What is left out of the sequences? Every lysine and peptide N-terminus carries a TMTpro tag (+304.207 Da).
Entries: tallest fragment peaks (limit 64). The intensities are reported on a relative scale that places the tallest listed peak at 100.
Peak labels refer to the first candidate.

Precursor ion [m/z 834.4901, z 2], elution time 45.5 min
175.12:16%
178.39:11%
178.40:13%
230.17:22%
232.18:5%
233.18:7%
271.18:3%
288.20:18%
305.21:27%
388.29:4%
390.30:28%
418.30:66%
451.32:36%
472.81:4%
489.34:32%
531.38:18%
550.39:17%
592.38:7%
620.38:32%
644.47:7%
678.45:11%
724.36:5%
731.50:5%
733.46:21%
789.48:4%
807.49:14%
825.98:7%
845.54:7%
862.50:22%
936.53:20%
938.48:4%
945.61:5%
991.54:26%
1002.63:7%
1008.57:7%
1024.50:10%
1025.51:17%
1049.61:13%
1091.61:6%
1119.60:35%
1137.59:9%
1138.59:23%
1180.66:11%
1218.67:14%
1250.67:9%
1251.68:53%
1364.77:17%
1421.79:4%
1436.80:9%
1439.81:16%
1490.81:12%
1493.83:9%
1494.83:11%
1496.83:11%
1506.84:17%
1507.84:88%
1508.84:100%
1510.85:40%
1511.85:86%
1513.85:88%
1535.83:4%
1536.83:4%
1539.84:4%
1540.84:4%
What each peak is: [(175.12, "y1"), (288.20, "y2"), (724.36, "y6"), (1024.50, "y9"), (1137.59, "y10"), (1250.67, "y11"), (418.30, "b1"), (531.38, "b2"), (644.47, "b3"), (731.50, "b4"), (845.54, "b5"), (271.18, "y2-NH3"), (390.30, "a1"), (305.21, "tag ion")]
Best match: LIISNVGYSELR
Chance of being right: 99%
Theoretical neutral mass: 1666.9579 Da; Cleavages seen: 8 of 11; From protein: M-phase phosphoprotein 6 homolog (MPP6, P53725); Residues: 92-103; Species: Saccharomyces cerevisiae; Termini: one end was not made by the enzyme; Order taken from the database: G7-E10

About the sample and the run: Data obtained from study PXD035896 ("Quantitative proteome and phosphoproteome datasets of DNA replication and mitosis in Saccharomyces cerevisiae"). This sample is of Saccharomyces cerevisiae origin. Sample details: strain: W303; material: cells; genotype: wild type; medium: YEPD (yeast extract, peptone, glucose); method: TMT isobaric labelling. enzyme=trypsin. Precursor fragmentation: HCD.